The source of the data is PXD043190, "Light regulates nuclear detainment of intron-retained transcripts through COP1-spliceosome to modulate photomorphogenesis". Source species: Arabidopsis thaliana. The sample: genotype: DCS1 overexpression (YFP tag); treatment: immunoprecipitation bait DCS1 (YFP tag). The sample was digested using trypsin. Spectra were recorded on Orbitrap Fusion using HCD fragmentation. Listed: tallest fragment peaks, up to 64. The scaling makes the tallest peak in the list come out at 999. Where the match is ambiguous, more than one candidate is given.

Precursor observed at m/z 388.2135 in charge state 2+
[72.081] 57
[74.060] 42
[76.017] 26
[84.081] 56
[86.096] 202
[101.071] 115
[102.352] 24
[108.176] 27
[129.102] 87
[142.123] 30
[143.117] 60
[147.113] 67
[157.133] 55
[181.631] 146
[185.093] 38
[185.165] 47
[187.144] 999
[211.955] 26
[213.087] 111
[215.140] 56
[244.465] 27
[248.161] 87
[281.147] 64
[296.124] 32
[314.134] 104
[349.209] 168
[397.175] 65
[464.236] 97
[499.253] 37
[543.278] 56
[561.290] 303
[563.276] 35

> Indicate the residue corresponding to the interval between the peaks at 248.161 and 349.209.
The distance between the peaks is 101.048, which fits the residue mass of threonine (T), 101.048.

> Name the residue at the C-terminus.
K (lysine).

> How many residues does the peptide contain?
7 residues in total.

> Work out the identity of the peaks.
y1+ = 147.113, y2+ = 248.161, y3+ = 349.209, y4+ = 464.236, y5+ = 561.290, y5++ = 281.147, b2+ = 215.140, y1-H2O+ = 129.102, y5-H2O+ = 543.278, a1+ = 74.060, a2+ = 187.144, PD-CO internal = 185.093, PD internal = 213.087, PDT-H2O internal = 296.124, PDT internal = 314.134, K-NH3 immonium = 84.081, L/I immonium = 86.096

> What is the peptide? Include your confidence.
TLPDTTK [0.98]

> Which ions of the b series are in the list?
b2.

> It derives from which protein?
Large ribosomal subunit protein uL10c (RPL10, Q9FY50), residues 84 to 90 (other genes whose proteins hold it: 1).